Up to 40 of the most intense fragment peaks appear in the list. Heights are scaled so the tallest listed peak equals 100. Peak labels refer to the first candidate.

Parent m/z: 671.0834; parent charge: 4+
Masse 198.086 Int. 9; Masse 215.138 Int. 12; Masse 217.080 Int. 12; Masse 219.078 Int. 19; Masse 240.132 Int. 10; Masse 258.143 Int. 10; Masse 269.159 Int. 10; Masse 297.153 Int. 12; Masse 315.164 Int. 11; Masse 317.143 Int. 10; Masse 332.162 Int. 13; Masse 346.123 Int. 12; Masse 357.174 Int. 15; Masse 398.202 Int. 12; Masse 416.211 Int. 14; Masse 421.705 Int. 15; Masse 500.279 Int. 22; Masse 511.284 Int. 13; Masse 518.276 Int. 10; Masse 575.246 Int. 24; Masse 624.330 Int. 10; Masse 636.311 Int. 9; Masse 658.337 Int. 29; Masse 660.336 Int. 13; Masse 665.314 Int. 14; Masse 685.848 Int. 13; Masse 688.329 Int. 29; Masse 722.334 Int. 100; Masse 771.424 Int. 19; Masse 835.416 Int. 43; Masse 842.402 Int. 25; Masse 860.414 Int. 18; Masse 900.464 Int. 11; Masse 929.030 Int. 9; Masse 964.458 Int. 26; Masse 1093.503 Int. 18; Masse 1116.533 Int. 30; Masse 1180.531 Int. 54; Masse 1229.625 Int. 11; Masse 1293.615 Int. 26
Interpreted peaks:
518.276  y(4)
665.314  y(5) +M[+15.9949]
722.334  y(6) +G
835.416  y(7) +I
964.458  y(8) +E
1093.503  y(9) +E
1180.531  y(10) +S
1293.615  y(11) +I
219.078  b(2) +AM[+15.9949]
332.162  b(3) +L
575.246  b(5) +QD
688.329  b(6) +I
860.414  b(8) +AT
258.143  y(2)-18
658.337  y(6)-64
771.424  y(7)-64
900.464  y(8)-64
1116.533  y(10)-64
1229.625  y(11)-64
624.330  b(6)-64
842.402  b(8)-18
660.336  a(6)
215.138  int TL
217.080  int SE
315.164  int GGTV
317.143  int TGGT
346.123  int SEE
357.174  int LQD
First choice: AM[+15.9949]LQDIATLTGGTVISEEIGM[+15.9949]ELEK, probability 0.99
Chemical formula: C113H193N27O43S2 | Monoisotopic mass: 2680.3187 Da | Precursor error: -5.3 ppm | Intensity explained: 81% | Cleavages seen: 13 of 24 | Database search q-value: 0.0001 | Observed mass: 2680.304 Da | Residues the ladder does not order: A1-M2, Q4-D5, A7-T8, L9-V14, E22-K25

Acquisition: The enzyme used for digestion was trypsin. Note that the data were acquired on Orbitrap Fusion Lumos with HCD fragmentation.